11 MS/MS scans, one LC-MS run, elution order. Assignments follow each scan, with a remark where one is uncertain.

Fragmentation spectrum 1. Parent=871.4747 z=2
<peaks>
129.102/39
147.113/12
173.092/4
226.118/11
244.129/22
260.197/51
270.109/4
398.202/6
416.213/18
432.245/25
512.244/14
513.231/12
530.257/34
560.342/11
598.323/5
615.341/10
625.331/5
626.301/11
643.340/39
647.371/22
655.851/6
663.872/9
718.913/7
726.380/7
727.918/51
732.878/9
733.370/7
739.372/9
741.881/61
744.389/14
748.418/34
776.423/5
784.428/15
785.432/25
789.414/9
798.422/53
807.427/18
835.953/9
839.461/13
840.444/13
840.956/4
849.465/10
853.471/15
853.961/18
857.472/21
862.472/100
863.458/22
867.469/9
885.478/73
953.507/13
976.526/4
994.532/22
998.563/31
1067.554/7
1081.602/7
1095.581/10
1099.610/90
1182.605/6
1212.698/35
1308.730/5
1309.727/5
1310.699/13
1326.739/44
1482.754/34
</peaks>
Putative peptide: ATDKNITIHTSKGDIK, 99%
Formula: C74H128N22O26 | Error: -1.2 ppm | Observed mass: 1740.935 Da
Assigned peaks:
<peaks>
129.102/39 y1-18
147.113/12 y1
173.092/4 b2
226.118/11 none
244.129/22 DK internal
260.197/51 y2
270.109/4 b3-18
398.202/6 b4-18
416.213/18 b4
432.245/25 y4
512.244/14 b5-18
513.231/12 b5-17
530.257/34 b5
560.342/11 y5
598.323/5 none
615.341/10 a6
625.331/5 b6-18
626.301/11 none
643.340/39 b6
647.371/22 y6
655.851/6 b12^2
663.872/9 y12^2
718.913/7 y13-18^2
726.380/7 b7-18
727.918/51 y13^2
732.878/9 b14-18^2
733.370/7 b14-17^2
739.372/9 none
741.881/61 b14^2
744.389/14 b7
748.418/34 y7
776.423/5 y14-18^2
784.428/15 none
785.432/25 y14^2
789.414/9 b15-18^2
798.422/53 b15^2
807.427/18 none
835.953/9 y15^2
839.461/13 b8-18
840.444/13 b8-17
840.956/4 none
849.465/10 none
853.471/15 none
853.961/18 none
857.472/21 b8
862.472/100 parent-18^2
863.458/22 none
867.469/9 y8-18
885.478/73 y8
953.507/13 none
976.526/4 b9-18
994.532/22 b9
998.563/31 y9
1067.554/7 none
1081.602/7 y10-18
1095.581/10 b10
1099.610/90 y10
1182.605/6 b11
1212.698/35 y11
1308.730/5 y12-18
1309.727/5 y12-18 13C
1310.699/13 b12
1326.739/44 y12
1482.754/34 b14
</peaks>

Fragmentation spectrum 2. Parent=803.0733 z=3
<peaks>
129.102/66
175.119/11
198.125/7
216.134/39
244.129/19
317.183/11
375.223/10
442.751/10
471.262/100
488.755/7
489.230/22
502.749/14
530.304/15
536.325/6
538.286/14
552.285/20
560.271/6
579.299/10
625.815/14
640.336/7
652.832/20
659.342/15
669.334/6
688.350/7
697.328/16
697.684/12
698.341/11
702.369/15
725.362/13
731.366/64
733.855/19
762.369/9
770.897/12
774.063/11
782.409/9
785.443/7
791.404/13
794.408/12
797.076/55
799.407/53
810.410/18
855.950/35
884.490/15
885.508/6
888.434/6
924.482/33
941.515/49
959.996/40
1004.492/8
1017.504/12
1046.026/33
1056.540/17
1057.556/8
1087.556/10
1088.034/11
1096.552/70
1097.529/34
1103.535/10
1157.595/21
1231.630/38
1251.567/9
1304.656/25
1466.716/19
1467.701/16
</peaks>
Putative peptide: SKTGDAHLGHVFTDGPKEQGGLR, 99%
Formula: C103H163N33O34 | Error: -2.5 ppm | Observed mass: 2406.198 Da
Assigned peaks:
<peaks>
129.102/66 none
175.119/11 y1
198.125/7 b2-18
216.134/39 b2
244.129/19 none
317.183/11 b3
375.223/10 none
442.751/10 y8^2
471.262/100 y9^2
488.755/7 none
489.230/22 b5
502.749/14 b10^2
530.304/15 y5
536.325/6 none
538.286/14 none
552.285/20 b11^2
560.271/6 b6
579.299/10 y11^2
625.815/14 b12^2
640.336/7 none
652.832/20 y12^2
659.342/15 y6
669.334/6 a7
688.350/7 none
697.328/16 b7
697.684/12 y20^3
698.341/11 none
702.369/15 y13^2
725.362/13 none
731.366/64 y21^3
733.855/19 b14^2
762.369/9 b15^2
770.897/12 y14^2
774.063/11 y22^3
782.409/9 none
785.443/7 none
791.404/13 none
794.408/12 none
797.076/55 parent-18^3
799.407/53 y15^2
810.410/18 b8
855.950/35 y16^2
884.490/15 y8
885.508/6 none
888.434/6 none
924.482/33 y17^2
941.515/49 y9
959.996/40 y18^2
1004.492/8 b10
1017.504/12 y19^2
1046.026/33 y20^2
1056.540/17 y10
1057.556/8 none
1087.556/10 y21-18^2
1088.034/11 y21-17^2
1096.552/70 y21^2
1097.529/34 none
1103.535/10 none
1157.595/21 y11
1231.630/38 none
1251.567/9 none
1304.656/25 y12
1466.716/19 b14
1467.701/16 none
</peaks>

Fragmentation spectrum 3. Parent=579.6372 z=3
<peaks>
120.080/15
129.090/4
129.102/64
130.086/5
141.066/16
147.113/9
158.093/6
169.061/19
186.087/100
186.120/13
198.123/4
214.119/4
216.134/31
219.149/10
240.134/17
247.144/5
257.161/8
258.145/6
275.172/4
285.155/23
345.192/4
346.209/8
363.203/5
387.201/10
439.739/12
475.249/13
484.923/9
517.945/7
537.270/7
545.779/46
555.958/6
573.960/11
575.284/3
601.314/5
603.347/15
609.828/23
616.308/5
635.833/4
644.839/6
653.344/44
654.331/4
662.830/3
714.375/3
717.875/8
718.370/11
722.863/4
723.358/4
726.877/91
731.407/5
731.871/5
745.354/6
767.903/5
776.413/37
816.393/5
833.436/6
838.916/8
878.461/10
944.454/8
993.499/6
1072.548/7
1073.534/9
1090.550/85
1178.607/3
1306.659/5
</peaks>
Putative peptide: ANVFSKPDFQKEAQK, 99%
Formula: C78H121N21O24 | Error: +0.3 ppm | Observed mass: 1735.890 Da
Assigned peaks:
<peaks>
120.080/15 imm F
129.090/4 none
129.102/64 y1-18
130.086/5 y1-17
141.066/16 none
147.113/9 y1
158.093/6 a2
169.061/19 b2-17
186.087/100 b2
186.120/13 none
198.123/4 SK-18 internal
214.119/4 NV internal
216.134/31 SK internal
219.149/10 VF-28 internal
240.134/17 none
247.144/5 VF internal
257.161/8 a3
258.145/6 y2-17
275.172/4 y2
285.155/23 b3
345.192/4 FSK-18 internal
346.209/8 y3
363.203/5 FSK internal
387.201/10 none
439.739/12 y7^2
475.249/13 y4
484.923/9 y12^3
517.945/7 y13^3
537.270/7 y9-17^2
545.779/46 y9^2
555.958/6 y14^3
573.960/11 parent-17^3
575.284/3 none
601.314/5 y10-17^2
603.347/15 y5
609.828/23 y10^2
616.308/5 PDFQK internal
635.833/4 none
644.839/6 none
653.344/44 y11^2
654.331/4 none
662.830/3 none
714.375/3 y6-17
717.875/8 y12-18^2
718.370/11 y12-17^2
722.863/4 b13-18^2
723.358/4 b13-17^2
726.877/91 y12^2
731.407/5 y6
731.871/5 b13^2
745.354/6 PDFQKE internal
767.903/5 y13-17^2
776.413/37 y13^2
816.393/5 none
833.436/6 y14^2
838.916/8 none
878.461/10 none
944.454/8 none
993.499/6 y8
1072.548/7 y9-18
1073.534/9 y9-17
1090.550/85 y9
1178.607/3 none
1306.659/5 none
</peaks>

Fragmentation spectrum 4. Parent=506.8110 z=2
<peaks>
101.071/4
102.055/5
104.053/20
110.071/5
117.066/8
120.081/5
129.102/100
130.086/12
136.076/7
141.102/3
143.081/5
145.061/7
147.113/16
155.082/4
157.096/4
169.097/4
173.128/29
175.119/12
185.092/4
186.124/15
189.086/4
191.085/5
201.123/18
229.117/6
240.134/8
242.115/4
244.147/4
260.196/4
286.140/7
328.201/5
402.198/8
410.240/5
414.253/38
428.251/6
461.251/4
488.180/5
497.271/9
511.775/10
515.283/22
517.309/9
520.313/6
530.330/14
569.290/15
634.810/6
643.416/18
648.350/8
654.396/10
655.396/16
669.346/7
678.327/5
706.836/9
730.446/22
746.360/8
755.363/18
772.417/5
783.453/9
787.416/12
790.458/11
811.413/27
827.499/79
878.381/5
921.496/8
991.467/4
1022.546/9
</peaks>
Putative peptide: GKPSLELLR, 99%
Formula: C45H81N13O13 | Error: -0.2 ppm | Observed mass: 1011.607 Da
Assigned peaks:
<peaks>
101.071/4 none
102.055/5 imm E
104.053/20 none
110.071/5 none
117.066/8 none
120.081/5 none
129.102/100 none
130.086/12 none
136.076/7 none
141.102/3 none
143.081/5 none
145.061/7 none
147.113/16 none
155.082/4 none
157.096/4 none
169.097/4 b2-17
173.128/29 none
175.119/12 y1
185.092/4 none
186.124/15 b2
189.086/4 none
191.085/5 none
201.123/18 none
229.117/6 none
240.134/8 none
242.115/4 none
244.147/4 none
260.196/4 none
286.140/7 none
328.201/5 none
402.198/8 none
410.240/5 none
414.253/38 y7^2
428.251/6 none
461.251/4 none
488.180/5 none
497.271/9 none
511.775/10 none
515.283/22 none
517.309/9 none
520.313/6 none
530.330/14 y4
569.290/15 none
634.810/6 none
643.416/18 y5
648.350/8 none
654.396/10 none
655.396/16 none
669.346/7 none
678.327/5 none
706.836/9 none
730.446/22 y6
746.360/8 none
755.363/18 none
772.417/5 none
783.453/9 none
787.416/12 none
790.458/11 none
811.413/27 none
827.499/79 y7
878.381/5 none
921.496/8 none
991.467/4 none
1022.546/9 none
</peaks>
Probable second peptide in the scan: SGEKLPGSMDTMNRPYLK (4+, m/z 506.75): b2 145.061, y1 147.113, y2 260.196, b4 402.198, b5 515.283, y4 520.313, y6 790.458, y7 921.496, y8 1022.546

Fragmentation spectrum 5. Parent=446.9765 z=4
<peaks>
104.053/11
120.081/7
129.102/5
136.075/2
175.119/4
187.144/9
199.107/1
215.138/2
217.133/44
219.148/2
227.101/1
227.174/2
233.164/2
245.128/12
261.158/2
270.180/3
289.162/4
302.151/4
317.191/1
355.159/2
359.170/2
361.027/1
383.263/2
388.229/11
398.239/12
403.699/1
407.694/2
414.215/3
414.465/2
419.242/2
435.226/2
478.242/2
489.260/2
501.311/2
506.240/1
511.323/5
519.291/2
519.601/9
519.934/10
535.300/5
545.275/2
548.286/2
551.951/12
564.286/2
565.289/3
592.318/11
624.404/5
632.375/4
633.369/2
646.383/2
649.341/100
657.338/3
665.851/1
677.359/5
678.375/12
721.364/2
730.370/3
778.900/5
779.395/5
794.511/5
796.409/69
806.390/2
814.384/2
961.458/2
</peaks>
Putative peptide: MPPEQLKFHEELMR, 90%
Formula: C79H125N21O22S2 | Error: +1.1 ppm | Observed mass: 1783.877 Da
Assigned peaks:
<peaks>
104.053/11 imm M
120.081/7 imm F
129.102/5 none
136.075/2 none
175.119/4 y1
187.144/9 none
199.107/1 none
215.138/2 none
217.133/44 none
219.148/2 none
227.101/1 none
227.174/2 none
233.164/2 none
245.128/12 none
261.158/2 none
270.180/3 none
289.162/4 none
302.151/4 none
317.191/1 none
355.159/2 none
359.170/2 none
361.027/1 none
383.263/2 none
388.229/11 none
398.239/12 none
403.699/1 none
407.694/2 y6^2
414.215/3 y13^4
414.465/2 y13^4 13C
419.242/2 y3
435.226/2 none
478.242/2 none
489.260/2 none
501.311/2 none
506.240/1 none
511.323/5 none
519.291/2 none
519.601/9 y12^3
519.934/10 y12^3 13C
535.300/5 none
545.275/2 y8^2
548.286/2 y4
551.951/12 y13^3
564.286/2 none
565.289/3 none
592.318/11 none
624.404/5 none
632.375/4 none
633.369/2 none
646.383/2 none
649.341/100 none
657.338/3 y10-17^2
665.851/1 y10^2
677.359/5 none
678.375/12 none
721.364/2 y11-18^2
730.370/3 y11^2
778.900/5 y12^2
779.395/5 y12^2 13C
794.511/5 none
796.409/69 none
806.390/2 none
814.384/2 y6
961.458/2 y7
</peaks>

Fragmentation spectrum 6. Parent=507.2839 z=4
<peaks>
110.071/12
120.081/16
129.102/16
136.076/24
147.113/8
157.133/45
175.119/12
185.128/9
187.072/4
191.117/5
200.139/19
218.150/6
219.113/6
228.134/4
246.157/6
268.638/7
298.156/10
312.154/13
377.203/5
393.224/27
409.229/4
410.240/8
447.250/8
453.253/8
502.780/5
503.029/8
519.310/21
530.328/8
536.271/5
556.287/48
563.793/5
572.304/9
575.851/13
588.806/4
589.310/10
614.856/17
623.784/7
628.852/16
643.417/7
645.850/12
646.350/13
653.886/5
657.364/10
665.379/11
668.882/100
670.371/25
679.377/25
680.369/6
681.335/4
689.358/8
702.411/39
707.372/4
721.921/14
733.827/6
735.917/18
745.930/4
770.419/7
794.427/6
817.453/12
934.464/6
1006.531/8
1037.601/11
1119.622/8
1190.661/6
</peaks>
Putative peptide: HRQNSPLRPGITLYFAR, 99%
Formula: C91H144N30O23 | Error: +2.2 ppm | Observed mass: 2025.106 Da
Assigned peaks:
<peaks>
110.071/12 imm H
120.081/16 imm F
129.102/16 none
136.076/24 imm Y
147.113/8 none
157.133/45 none
175.119/12 y1
185.128/9 none
187.072/4 none
191.117/5 FA-28 internal
200.139/19 none
218.150/6 none
219.113/6 FA internal
228.134/4 none
246.157/6 y2
268.638/7 b4^2
298.156/10 none
312.154/13 b5^2
377.203/5 y6-17^2
393.224/27 y3
409.229/4 none
410.240/8 none
447.250/8 none
453.253/8 b12^3
502.780/5 parent-18^4
503.029/8 parent-17^4
519.310/21 none
530.328/8 none
536.271/5 b4
556.287/48 y4
563.793/5 b10-17^2
572.304/9 b10^2
575.851/13 none
588.806/4 none
589.310/10 none
614.856/17 none
623.784/7 none
628.852/16 b11^2
643.417/7 none
645.850/12 none
646.350/13 none
653.886/5 y11^2
657.364/10 none
665.379/11 none
668.882/100 none
670.371/25 b12-18^2
679.377/25 b12^2
680.369/6 none
681.335/4 none
689.358/8 none
702.411/39 y12^2
707.372/4 none
721.921/14 none
733.827/6 none
735.917/18 b13^2
745.930/4 y13^2
770.419/7 y6
794.427/6 none
817.453/12 b14^2
934.464/6 none
1006.531/8 none
1037.601/11 none
1119.622/8 none
1190.661/6 none
</peaks>

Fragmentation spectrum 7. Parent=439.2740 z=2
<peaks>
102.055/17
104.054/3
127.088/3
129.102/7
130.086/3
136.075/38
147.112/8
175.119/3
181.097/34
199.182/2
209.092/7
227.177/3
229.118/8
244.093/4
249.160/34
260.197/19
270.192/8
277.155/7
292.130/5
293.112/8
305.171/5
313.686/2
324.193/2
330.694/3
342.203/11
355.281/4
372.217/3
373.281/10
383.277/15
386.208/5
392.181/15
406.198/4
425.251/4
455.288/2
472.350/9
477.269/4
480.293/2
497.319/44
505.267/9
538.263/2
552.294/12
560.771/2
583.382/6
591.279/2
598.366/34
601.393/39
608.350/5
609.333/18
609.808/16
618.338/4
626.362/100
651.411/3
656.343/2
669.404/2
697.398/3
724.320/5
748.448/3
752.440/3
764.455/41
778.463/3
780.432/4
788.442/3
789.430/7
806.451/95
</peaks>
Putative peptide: LYEVILK, 99%
Formula: C43H72N8O11 | Error: +1.6 ppm | Observed mass: 876.533 Da
Assigned peaks:
<peaks>
102.055/17 imm E
104.054/3 none
127.088/3 none
129.102/7 y1-18
130.086/3 y1-17
136.075/38 imm Y
147.112/8 y1
175.119/3 none
181.097/34 none
199.182/2 none
209.092/7 none
227.177/3 none
229.118/8 none
244.093/4 none
249.160/34 a2
260.197/19 y2
270.192/8 none
277.155/7 b2
292.130/5 none
293.112/8 none
305.171/5 none
313.686/2 none
324.193/2 EVI-18 internal
330.694/3 none
342.203/11 EVI internal
355.281/4 none
372.217/3 none
373.281/10 y3
383.277/15 none
386.208/5 none
392.181/15 YEV internal
406.198/4 b3
425.251/4 none
455.288/2 EVIL internal
472.350/9 y4
477.269/4 a4
480.293/2 none
497.319/44 none
505.267/9 b4
538.263/2 none
552.294/12 none
560.771/2 none
583.382/6 y5-18
591.279/2 none
598.366/34 none
601.393/39 y5
608.350/5 none
609.333/18 none
609.808/16 none
618.338/4 none
626.362/100 none
651.411/3 none
656.343/2 none
669.404/2 none
697.398/3 none
724.320/5 none
748.448/3 none
752.440/3 none
764.455/41 y6
778.463/3 none
780.432/4 none
788.442/3 none
789.430/7 none
806.451/95 none
</peaks>

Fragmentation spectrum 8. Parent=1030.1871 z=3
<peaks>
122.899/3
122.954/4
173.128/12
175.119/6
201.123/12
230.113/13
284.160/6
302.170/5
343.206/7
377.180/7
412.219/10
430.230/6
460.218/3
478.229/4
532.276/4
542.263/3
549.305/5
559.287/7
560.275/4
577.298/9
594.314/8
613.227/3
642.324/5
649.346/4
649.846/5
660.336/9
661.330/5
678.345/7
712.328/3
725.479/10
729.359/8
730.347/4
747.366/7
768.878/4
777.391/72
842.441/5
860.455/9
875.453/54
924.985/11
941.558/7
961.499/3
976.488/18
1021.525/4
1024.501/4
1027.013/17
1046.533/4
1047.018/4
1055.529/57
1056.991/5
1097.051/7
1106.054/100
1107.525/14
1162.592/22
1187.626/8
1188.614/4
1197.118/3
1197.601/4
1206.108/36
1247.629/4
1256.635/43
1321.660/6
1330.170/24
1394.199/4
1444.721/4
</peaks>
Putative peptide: SLTQFTSITGTCVPVPGPDMDTDRIIPAR, 99%
Formula: C133H218N36O44S2 | Error: +0.8 ppm | Observed mass: 3087.539 Da
Assigned peaks:
<peaks>
122.899/3 none
122.954/4 none
173.128/12 a2
175.119/6 y1
201.123/12 b2
230.113/13 TQ internal
284.160/6 b3-18
302.170/5 b3
343.206/7 y3
377.180/7 TQF internal
412.219/10 b4-18
430.230/6 b4
460.218/3 none
478.229/4 TQFT internal
532.276/4 none
542.263/3 none
549.305/5 a5
559.287/7 b5-18
560.275/4 b5-17
577.298/9 b5
594.314/8 y10^2
613.227/3 PGPDMD internal
642.324/5 none
649.346/4 none
649.846/5 none
660.336/9 b6-18
661.330/5 none
678.345/7 b6
712.328/3 none
725.479/10 y6
729.359/8 none
730.347/4 none
747.366/7 b7-18
768.878/4 y14-17^2
777.391/72 y14^2
842.441/5 none
860.455/9 b8-18
875.453/54 y16^2
924.985/11 y17^2
941.558/7 y8
961.499/3 b9-18
976.488/18 y18^2
1021.525/4 none
1024.501/4 parent-17^3
1027.013/17 y19^2
1046.533/4 none
1047.018/4 y20-17^2
1055.529/57 y20^2
1056.991/5 none
1097.051/7 y21-18^2
1106.054/100 y21^2
1107.525/14 none
1162.592/22 y22^2
1187.626/8 y10
1188.614/4 none
1197.118/3 none
1197.601/4 y23-17^2
1206.108/36 y23^2
1247.629/4 y24-18^2
1256.635/43 y24^2
1321.660/6 none
1330.170/24 y25^2
1394.199/4 y26^2
1444.721/4 y27^2
</peaks>

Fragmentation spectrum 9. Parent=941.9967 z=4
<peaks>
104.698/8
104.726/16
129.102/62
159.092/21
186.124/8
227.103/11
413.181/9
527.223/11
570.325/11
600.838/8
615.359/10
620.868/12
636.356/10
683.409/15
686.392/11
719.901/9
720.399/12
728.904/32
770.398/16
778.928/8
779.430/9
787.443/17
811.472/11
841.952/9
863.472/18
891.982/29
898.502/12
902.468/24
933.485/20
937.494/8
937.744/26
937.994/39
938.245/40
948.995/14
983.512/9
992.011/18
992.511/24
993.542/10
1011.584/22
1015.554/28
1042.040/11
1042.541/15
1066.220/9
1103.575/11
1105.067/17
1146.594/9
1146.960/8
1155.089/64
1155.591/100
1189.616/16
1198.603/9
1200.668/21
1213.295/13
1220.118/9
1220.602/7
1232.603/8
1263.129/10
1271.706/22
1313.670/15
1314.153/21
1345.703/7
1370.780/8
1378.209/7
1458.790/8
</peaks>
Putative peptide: KAEQLLQSLKTSEPEWNPEWVAGKLDTAAQLQR, 99%
Formula: C167H266N46O53 | Error: +1.2 ppm | Observed mass: 3763.958 Da
Assigned peaks:
<peaks>
104.698/8 none
104.726/16 none
129.102/62 none
159.092/21 imm W
186.124/8 GK internal
227.103/11 EP internal
413.181/9 PEW internal
527.223/11 PEWN internal
570.325/11 b5
600.838/8 y11^2
615.359/10 y5
620.868/12 b11^2
636.356/10 y12^2
683.409/15 b6
686.392/11 y6
719.901/9 b13-18^2
720.399/12 b13-17^2
728.904/32 b13^2
770.398/16 y20^3
778.928/8 y14^2
779.430/9 y14^2 13C
787.443/17 y7
811.472/11 b7
841.952/9 b15^2
863.472/18 none
891.982/29 y16^2
898.502/12 b8
902.468/24 y8
933.485/20 none
937.494/8 parent-18^4
937.744/26 parent-17^4
937.994/39 parent-17^4 13C
938.245/40 parent-17^4 13C2
948.995/14 y17^2
983.512/9 b17-17^2
992.011/18 b17^2
992.511/24 b17^2 13C
993.542/10 none
1011.584/22 b9
1015.554/28 y9
1042.040/11 y18^2
1042.541/15 y18^2 13C
1066.220/9 none
1103.575/11 y29^3
1105.067/17 b19^2
1146.594/9 none
1146.960/8 none
1155.089/64 y20^2
1155.591/100 y20^2 13C
1189.616/16 none
1198.603/9 none
1200.668/21 y11
1213.295/13 none
1220.118/9 none
1220.602/7 none
1232.603/8 none
1263.129/10 y22^2
1271.706/22 y12
1313.670/15 none
1314.153/21 none
1345.703/7 none
1370.780/8 y13
1378.209/7 none
1458.790/8 none
</peaks>

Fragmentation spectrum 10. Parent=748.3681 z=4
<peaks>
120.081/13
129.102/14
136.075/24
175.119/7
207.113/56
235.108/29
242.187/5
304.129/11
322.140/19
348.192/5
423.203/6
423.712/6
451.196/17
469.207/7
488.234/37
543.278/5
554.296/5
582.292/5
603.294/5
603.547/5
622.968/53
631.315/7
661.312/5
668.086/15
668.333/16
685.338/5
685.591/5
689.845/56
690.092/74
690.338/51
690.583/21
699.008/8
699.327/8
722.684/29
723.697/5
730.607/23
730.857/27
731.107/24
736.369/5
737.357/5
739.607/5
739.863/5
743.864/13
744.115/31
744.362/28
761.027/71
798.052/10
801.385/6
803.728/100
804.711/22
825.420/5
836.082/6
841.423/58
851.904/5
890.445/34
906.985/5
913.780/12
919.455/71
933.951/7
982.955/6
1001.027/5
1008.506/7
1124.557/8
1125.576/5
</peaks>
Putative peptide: AYSFLKDALDFTMQRVEERENGSQR, 99%
Formula: C128H200N38O43S | Error: +2.7 ppm | Observed mass: 2989.443 Da
Assigned peaks:
<peaks>
120.081/13 imm F
129.102/14 none
136.075/24 imm Y
175.119/7 y1
207.113/56 a2
235.108/29 b2
242.187/5 LK internal
304.129/11 b3-18
322.140/19 b3
348.192/5 SFL internal
423.203/6 none
423.712/6 y7^2
451.196/17 b4-18
469.207/7 b4
488.234/37 y8^2
543.278/5 none
554.296/5 a5
582.292/5 b5
603.294/5 none
603.547/5 none
622.968/53 y15^3
631.315/7 none
661.312/5 y16^3
668.086/15 y22^4
668.333/16 y22^4 13C
685.338/5 none
685.591/5 none
689.845/56 y23^4
690.092/74 y23^4 13C
690.338/51 y23^4 13C2
690.583/21 y23^4 13C3
699.008/8 y17^3
699.327/8 none
722.684/29 y18^3
723.697/5 none
730.607/23 y24^4
730.857/27 y24^4 13C
731.107/24 y24^4 13C2
736.369/5 none
737.357/5 none
739.607/5 none
739.863/5 none
743.864/13 parent-18^4
744.115/31 parent-17^4
744.362/28 y12^2
761.027/71 y19^3
798.052/10 none
801.385/6 y13-17^2
803.728/100 y20^3
804.711/22 none
825.420/5 b7
836.082/6 none
841.423/58 y21^3
851.904/5 y14-17^2
890.445/34 y22^3
906.985/5 none
913.780/12 none
919.455/71 y23^3
933.951/7 y15^2
982.955/6 y16-17^2
1001.027/5 none
1008.506/7 b17^2
1124.557/8 b10
1125.576/5 none
</peaks>

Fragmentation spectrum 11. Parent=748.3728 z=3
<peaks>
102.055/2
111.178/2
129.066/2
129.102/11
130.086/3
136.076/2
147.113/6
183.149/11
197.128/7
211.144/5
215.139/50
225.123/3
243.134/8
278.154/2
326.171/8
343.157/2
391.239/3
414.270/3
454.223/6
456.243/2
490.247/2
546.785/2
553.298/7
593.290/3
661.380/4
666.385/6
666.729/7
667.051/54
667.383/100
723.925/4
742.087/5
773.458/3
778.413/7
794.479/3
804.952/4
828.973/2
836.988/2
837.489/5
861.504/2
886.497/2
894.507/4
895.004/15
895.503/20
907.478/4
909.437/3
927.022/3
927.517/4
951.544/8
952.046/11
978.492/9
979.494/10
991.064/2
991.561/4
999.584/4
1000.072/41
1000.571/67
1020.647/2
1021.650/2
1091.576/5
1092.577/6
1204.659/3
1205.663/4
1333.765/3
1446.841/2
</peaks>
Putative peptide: LYTSPEDMLMTYEALAPLGK, 55%; else PMSALRTAVSMLGMYDDRTK, 5%
More than one peptide fits the precursor and some of the fragments.
Observed mass: 2242.097 Da
Assigned peaks, taking the likeliest candidate:
<peaks>
102.055/2 imm E
111.178/2 none
129.066/2 none
129.102/11 y1-18
130.086/3 y1-17
136.076/2 imm Y
147.113/6 y1
183.149/11 none
197.128/7 none
211.144/5 none
215.139/50 none
225.123/3 none
243.134/8 none
278.154/2 none
326.171/8 none
343.157/2 none
391.239/3 none
414.270/3 y4
454.223/6 none
456.243/2 none
490.247/2 none
546.785/2 none
553.298/7 none
593.290/3 none
661.380/4 none
666.385/6 none
666.729/7 none
667.051/54 none
667.383/100 none
723.925/4 none
742.087/5 none
773.458/3 none
778.413/7 none
794.479/3 none
804.952/4 none
828.973/2 none
836.988/2 none
837.489/5 none
861.504/2 none
886.497/2 none
894.507/4 none
895.004/15 none
895.503/20 none
907.478/4 none
909.437/3 none
927.022/3 none
927.517/4 none
951.544/8 none
952.046/11 none
978.492/9 none
979.494/10 none
991.064/2 none
991.561/4 none
999.584/4 none
1000.072/41 none
1000.571/67 none
1020.647/2 none
1021.650/2 none
1091.576/5 none
1092.577/6 none
1204.659/3 none
1205.663/4 none
1333.765/3 none
1446.841/2 none
</peaks>
Probable second peptide in the scan: EIPLDQVLKILAEGKSDLMK (3+, m/z 747.43): b2 243.134, y2 278.154, y3 391.239, y7 778.413, y9 978.492, y10 1091.576, y11 1204.659

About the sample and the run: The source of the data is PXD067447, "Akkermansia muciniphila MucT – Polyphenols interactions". The biological material was derived from Akkermansia muciniphila ATCC BAA-835. Cell pellets lysed by sonication in Tris buffer, proteins reduced, alkylated and trypsin digested; peptides analysed by nanoLC-MS/MS on an nLC1000 with an Orbitrap Exploris 480. Recorded for this sample: strain: MucT (ATCC BAA-835); material: cells; medium: basal medium; treatment: vehicle control; time: 21 h. Peptides were generated by digestion with trypsin. The mass spectrometer used was Orbitrap Exploris 480, with HCD as the fragmentation method.